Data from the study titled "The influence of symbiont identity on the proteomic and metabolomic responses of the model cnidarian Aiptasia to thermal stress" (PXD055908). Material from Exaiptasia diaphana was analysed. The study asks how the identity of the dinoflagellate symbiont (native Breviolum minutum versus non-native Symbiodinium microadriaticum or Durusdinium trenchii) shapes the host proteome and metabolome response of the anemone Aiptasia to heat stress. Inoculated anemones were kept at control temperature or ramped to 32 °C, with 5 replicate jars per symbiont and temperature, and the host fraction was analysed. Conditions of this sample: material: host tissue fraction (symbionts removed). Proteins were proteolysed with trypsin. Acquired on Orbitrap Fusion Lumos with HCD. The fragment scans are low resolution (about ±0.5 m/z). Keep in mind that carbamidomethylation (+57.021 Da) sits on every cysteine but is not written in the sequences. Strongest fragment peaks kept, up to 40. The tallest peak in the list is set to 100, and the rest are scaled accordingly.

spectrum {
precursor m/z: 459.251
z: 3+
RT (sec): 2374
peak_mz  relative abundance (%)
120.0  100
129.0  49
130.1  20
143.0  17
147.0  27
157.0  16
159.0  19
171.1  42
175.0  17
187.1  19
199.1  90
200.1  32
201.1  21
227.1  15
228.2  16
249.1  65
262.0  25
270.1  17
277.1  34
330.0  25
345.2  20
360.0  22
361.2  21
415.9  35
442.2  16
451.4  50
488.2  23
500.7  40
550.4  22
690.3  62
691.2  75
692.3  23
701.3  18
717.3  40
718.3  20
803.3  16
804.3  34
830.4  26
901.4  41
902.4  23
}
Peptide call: FEVVAINDKGQR [firm, 99%]
Mods: none; Chemical formula: C60H98N18O19; Calculated mass: 1374.7256 Da; Bond coverage: 8 of 11; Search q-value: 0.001; Organism: Exaiptasia diaphana; Order not shown by the fragments: F1-E2, N7-D8, G10-Q11
Ion assignments: imm(F) (120.0), y1-H2O (157.0), y1 (175.0), a2 (249.1), b2 (277.1), b6 2+ (330.0), y3 (360.0), y7 2+ (415.9), y8-H2O 2+ (442.2), y8 2+ (451.4), y4 (488.2), y9 2+ (500.7), y10 2+ (550.4), y6 (717.3), y6 iso1 (718.3), y7 (830.4), y8 (901.4), y8 iso1 (902.4)